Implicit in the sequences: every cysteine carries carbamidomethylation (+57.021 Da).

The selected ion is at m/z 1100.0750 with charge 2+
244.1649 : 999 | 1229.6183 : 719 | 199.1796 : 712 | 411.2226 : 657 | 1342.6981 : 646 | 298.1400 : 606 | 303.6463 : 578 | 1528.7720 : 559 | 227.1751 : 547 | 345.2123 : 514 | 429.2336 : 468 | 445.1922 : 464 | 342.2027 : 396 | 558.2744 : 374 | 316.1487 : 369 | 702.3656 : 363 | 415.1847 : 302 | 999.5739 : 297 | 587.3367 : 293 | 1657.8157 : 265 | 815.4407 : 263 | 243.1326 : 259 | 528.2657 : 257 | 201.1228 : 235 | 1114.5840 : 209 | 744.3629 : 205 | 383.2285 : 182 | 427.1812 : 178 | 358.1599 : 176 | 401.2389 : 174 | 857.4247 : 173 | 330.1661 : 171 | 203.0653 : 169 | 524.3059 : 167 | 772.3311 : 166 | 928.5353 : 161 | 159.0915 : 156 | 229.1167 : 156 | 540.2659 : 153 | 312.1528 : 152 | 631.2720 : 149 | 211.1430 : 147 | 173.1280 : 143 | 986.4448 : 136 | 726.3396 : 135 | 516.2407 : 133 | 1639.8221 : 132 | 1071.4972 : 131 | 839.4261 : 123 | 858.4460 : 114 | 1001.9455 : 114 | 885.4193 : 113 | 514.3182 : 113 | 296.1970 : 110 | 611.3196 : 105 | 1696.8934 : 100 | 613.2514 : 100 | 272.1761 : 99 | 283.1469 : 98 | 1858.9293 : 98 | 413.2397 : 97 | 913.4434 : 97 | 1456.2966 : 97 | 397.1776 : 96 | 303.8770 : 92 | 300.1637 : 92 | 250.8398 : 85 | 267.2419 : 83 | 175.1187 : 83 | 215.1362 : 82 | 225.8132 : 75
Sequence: IIDSLEWLDDAIIDEITPK
Confidence in the match: 0.99
Runners-up: none close
Modifications: none; Precursor mass error: -0.2 ppm; Bond coverage: 15 of 18; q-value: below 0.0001; Species: Homo sapiens; Neutral mass: 2198.135 Da
Fragment annotation:
y2+: 244.16
y11+: 1229.62
a2+: 199.18
b4-H2O+: 411.22
y12+: 1342.70
int. IDS-H2O: 298.14
y13+: 1528.77
b2+: 227.18
y3+: 345.21
b4+: 429.23
int. DSLE: 445.19
b3+: 342.20
int. IDS: 316.15
y6+: 702.37
y9+: 999.57
y5+: 587.34
y14+: 1657.82
y7+: 815.44
int. LE: 243.13
int. SL: 201.12
y10+: 1114.58
int. IDE: 358.16
a4+: 401.24
b7+: 857.42
int. SLE: 330.17
int. DS: 203.07
b5-H2O+: 524.31
y8+: 928.54
W immonium: 159.09
int. ID: 229.12
int. SLE-H2O: 312.15
int. SL-CO: 173.13
int. SLEW: 516.24
y14-H2O+: 1639.82
b7-H2O+: 839.43
int. DAII: 413.24
int. IT: 215.14

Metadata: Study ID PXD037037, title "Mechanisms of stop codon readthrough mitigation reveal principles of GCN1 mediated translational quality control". The study's record names Caenorhabditis elegans and Homo sapiens. The proteins had been digested by trypsin. Acquisition: HCD on Q Exactive HF.